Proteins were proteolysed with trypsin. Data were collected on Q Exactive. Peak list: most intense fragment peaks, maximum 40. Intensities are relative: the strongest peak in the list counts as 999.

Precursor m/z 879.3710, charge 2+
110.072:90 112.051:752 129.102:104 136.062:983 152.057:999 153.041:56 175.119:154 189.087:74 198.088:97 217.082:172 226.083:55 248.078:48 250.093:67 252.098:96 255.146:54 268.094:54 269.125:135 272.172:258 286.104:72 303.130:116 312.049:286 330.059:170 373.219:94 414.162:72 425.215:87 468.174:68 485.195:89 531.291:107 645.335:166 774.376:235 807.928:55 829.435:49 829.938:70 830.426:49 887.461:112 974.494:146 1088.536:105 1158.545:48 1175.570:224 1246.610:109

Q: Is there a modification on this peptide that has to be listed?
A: Yes, this peptide has phosphorylation on S3.

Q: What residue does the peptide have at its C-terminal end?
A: That is arginine (R).

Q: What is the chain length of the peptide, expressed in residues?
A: 16 amino acid residues.

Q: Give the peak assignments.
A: 175.119: y1, 189.087: a2, 217.082: b2, 255.146: y2-NH3, 272.172: y2, 286.104: b3-H3PO4, 373.219: y3, 414.162: b4-H3PO4, 485.195: b5-H3PO4, 531.291: y5, 645.335: y6, 774.376: y7, 887.461: y8, 974.494: y9, 1088.536: y10, 1158.545: y11-NH3, 1175.570: y11, 1246.610: y12

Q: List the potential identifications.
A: SES[+79.9663]QASNSIENGTTPR, 95%

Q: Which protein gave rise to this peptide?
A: Rho GTPase activator Rga (NCU07688, V5INV2), residues 379 to 394.